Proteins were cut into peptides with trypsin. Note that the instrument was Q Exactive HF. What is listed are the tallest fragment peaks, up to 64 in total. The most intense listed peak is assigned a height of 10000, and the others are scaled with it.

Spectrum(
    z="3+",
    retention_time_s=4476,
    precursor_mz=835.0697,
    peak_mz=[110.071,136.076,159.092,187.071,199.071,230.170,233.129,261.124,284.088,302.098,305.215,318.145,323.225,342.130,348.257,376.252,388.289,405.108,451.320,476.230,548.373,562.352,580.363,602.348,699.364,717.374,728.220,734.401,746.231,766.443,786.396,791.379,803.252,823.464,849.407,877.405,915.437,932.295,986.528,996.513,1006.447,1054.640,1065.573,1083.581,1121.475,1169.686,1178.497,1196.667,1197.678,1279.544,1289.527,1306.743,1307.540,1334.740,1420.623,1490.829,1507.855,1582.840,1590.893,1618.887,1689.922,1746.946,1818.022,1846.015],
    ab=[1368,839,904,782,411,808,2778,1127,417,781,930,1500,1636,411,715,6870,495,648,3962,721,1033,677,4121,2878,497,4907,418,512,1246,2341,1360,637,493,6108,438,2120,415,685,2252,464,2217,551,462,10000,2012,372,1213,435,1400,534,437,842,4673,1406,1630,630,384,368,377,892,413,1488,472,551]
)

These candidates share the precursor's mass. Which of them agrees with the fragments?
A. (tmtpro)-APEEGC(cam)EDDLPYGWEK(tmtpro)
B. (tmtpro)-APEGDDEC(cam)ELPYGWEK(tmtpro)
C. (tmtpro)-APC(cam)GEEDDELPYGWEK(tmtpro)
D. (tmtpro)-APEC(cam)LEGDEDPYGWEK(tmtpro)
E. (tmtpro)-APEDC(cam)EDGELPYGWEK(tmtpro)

Best fit: E
b and y ions matched: 11 for A, 12 for B, 11 for C, 9 for D and 16 for E.

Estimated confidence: 0.99
Fragment assignments: 1083.581 y6 | 376.252 b1 | 823.464 y4 | 717.374 b4 | 1307.540 b9 | 580.363 y2 | 451.320 y1 | 602.348 b3 | 233.129 internal PY-CO | 766.443 y3 | 986.528 y5 | 1006.447 b6 | 877.405 b5 | 1121.475 b7 | 1420.623 b10 | 318.145 internal PYG | 746.231 internal PEDC(cam)ED | 1178.497 b8 | 261.124 internal PY | 305.215 tag ion | 159.092 imm. W | 136.076 imm. Y | 187.071 internal GE | 302.098 internal EDG | 348.257 a1 | 562.352 y2-H2O | 405.108 internal EDC(cam) | 1279.544 a9 | 699.364 b4-H2O | 1065.573 y6-H2O | 849.407 a5 | 1289.527 b9-H2O | 1196.667 y7 | 284.088 internal EDG-H2O | 342.130 internal PED